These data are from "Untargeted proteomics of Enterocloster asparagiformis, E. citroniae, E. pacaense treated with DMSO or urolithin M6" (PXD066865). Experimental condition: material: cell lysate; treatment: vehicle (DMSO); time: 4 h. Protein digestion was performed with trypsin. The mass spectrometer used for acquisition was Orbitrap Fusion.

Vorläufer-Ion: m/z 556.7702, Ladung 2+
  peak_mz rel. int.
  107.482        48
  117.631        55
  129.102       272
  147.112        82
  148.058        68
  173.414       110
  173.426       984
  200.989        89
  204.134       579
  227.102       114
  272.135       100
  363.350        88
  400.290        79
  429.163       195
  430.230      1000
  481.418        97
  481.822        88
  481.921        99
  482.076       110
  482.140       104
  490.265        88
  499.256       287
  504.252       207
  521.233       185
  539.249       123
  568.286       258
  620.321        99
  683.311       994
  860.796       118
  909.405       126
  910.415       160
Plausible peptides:
* DRPAQDPEGK, probability 0.99
Modified residues: none; Chemical formula: C45H73N15O18; Mass error: +0.0 ppm; Matched intensity: 54%; Bond coverage: 6 of 9; Residues the ladder does not order: P3-Q5, P7-E8
Assigned peaks: 430.230 y4+, 683.311 b6+, 204.134 y2+, 499.256 y9++, 129.102 y1-H2O+, 568.286 b5+, 909.405 b8+, 227.102 PE internal, 272.135 b2+, 147.112 y1+